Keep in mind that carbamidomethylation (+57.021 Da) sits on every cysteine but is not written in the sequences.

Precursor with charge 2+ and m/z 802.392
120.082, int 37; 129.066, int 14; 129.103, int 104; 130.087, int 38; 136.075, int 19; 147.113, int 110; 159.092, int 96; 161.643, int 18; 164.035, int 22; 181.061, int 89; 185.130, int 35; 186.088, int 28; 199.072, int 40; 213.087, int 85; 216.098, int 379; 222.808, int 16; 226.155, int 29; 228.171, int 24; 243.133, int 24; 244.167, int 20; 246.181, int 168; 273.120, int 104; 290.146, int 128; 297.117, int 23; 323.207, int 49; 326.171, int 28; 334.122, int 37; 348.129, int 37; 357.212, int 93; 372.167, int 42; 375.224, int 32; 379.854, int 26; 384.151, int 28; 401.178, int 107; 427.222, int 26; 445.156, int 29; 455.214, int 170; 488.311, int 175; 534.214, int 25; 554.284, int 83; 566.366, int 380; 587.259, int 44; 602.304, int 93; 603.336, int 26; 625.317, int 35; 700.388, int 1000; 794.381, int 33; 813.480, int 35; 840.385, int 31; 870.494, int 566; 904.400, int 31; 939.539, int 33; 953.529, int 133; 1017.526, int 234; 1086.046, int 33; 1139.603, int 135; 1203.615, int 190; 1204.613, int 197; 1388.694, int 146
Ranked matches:
- SQGQWM(ox)GLPDLEVK, near certain, 99%
Modified residues: oxidation on M6
Elemental formula: C70H110N18O23S
Calculated monoisotopic mass: 1602.7712 Da
Bond coverage: 12 of 13
Organism: Homo sapiens
Neutral mass: 1602.769 Da
Order not shown by the fragments: S1-Q2
Peak labels:
m/z 129.103: y1-H2O
m/z 130.087: y1-NH3
m/z 147.113: y1
m/z 159.092: imm. W
m/z 186.088: QG internal
m/z 199.072: b2-NH3
m/z 213.087: PD internal
m/z 216.098: b2
m/z 228.171: y2-H2O
m/z 243.133: LE internal
m/z 246.181: y2
m/z 273.120: b3
m/z 326.171: LPD internal
m/z 334.122: WM(ox) internal
m/z 357.212: y3-H2O
m/z 372.167: GQW internal
m/z 375.224: y3
m/z 384.151: b4-NH3
m/z 401.178: b4
m/z 455.214: PDLE internal
m/z 488.311: y4
m/z 554.284: PDLEV internal
m/z 587.259: b5
m/z 602.304: y10++
m/z 603.336: y5
m/z 700.388: y6
m/z 813.480: y7
m/z 870.494: y8
m/z 904.400: b8
m/z 953.529: y9-CH4SO
m/z 1017.526: y9
m/z 1203.615: y10
m/z 1204.613: y10 isotope
m/z 1388.694: y12

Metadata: In terms of species, the sample is from Homo sapiens. The technique used to fragment the peptides was HCD.